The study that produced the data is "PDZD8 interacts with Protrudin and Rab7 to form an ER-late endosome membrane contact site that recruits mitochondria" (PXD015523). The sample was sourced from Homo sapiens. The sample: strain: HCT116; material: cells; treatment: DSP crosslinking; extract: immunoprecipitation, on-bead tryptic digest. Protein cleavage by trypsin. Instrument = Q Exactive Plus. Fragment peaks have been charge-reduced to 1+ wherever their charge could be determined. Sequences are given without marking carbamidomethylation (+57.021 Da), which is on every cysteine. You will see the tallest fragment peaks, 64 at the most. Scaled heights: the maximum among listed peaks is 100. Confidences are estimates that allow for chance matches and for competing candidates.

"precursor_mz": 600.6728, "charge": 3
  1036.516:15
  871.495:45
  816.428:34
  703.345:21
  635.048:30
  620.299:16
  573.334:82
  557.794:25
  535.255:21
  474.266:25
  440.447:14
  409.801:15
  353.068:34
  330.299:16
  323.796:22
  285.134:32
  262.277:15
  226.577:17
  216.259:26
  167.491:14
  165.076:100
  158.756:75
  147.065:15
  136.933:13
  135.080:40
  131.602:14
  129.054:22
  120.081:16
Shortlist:
1. [Gln->pyro-Glu]-QKVKYLQDQLSPLTR | 60%
Observed mass: 1798.997 Da
Interpreted peaks:
m/z 557.794: b9^2
m/z 573.334: y5
m/z 871.495: b7